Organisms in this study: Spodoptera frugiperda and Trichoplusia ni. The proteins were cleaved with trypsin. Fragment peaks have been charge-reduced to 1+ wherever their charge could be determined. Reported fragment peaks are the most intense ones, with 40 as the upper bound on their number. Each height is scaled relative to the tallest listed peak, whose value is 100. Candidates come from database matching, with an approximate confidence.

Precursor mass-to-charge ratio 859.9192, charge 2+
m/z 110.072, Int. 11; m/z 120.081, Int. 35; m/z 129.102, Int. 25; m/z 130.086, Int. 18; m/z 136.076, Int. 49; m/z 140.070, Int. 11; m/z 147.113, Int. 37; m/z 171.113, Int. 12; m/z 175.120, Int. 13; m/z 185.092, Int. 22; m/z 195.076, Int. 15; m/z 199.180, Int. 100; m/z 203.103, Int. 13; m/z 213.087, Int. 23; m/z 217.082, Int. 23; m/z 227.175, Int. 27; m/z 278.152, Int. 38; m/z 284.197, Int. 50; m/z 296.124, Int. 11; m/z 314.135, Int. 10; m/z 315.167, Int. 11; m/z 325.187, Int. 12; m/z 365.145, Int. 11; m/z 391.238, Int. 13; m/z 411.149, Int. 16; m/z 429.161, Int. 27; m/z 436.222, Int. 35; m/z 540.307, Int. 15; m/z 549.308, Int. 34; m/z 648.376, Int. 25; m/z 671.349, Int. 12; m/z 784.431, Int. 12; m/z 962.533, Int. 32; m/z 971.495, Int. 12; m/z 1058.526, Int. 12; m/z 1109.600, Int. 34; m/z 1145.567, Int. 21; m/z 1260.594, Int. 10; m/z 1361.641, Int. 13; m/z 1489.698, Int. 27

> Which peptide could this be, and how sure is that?
ETTDYFTNVVLGTMK (high, 99%)

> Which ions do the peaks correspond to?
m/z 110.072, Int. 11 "none"; m/z 120.081, Int. 35 "imm(F)"; m/z 129.102, Int. 25 "y1-H2O"; m/z 130.086, Int. 18 "y1-NH3"; m/z 136.076, Int. 49 "imm(Y)"; m/z 140.070, Int. 11 "none"; m/z 147.113, Int. 37 "y1"; m/z 171.113, Int. 12 "int. LG"; m/z 175.120, Int. 13 "none"; m/z 185.092, Int. 22 "none"; m/z 195.076, Int. 15 "none"; m/z 199.180, Int. 100 "none"; m/z 203.103, Int. 13 "a2"; m/z 213.087, Int. 23 "b2-H2O"; m/z 217.082, Int. 23 "int. TD"; m/z 227.175, Int. 27 "none"; m/z 278.152, Int. 38 "y2"; m/z 284.197, Int. 50 "none"; m/z 296.124, Int. 11 "none"; m/z 314.135, Int. 10 "b3-H2O"; m/z 315.167, Int. 11 "int. TNV"; m/z 325.187, Int. 12 "none"; m/z 365.145, Int. 11 "none"; m/z 391.238, Int. 13 "none"; m/z 411.149, Int. 16 "none"; m/z 429.161, Int. 27 "b4-H2O"; m/z 436.222, Int. 35 "y4"; m/z 540.307, Int. 15 "none"; m/z 549.308, Int. 34 "y5"; m/z 648.376, Int. 25 "y6"; m/z 671.349, Int. 12 "none"; m/z 784.431, Int. 12 "none"; m/z 962.533, Int. 32 "y9"; m/z 971.495, Int. 12 "none"; m/z 1058.526, Int. 12 "none"; m/z 1109.600, Int. 34 "y10"; m/z 1145.567, Int. 21 "none"; m/z 1260.594, Int. 10 "none"; m/z 1361.641, Int. 13 "none"; m/z 1489.698, Int. 27 "none"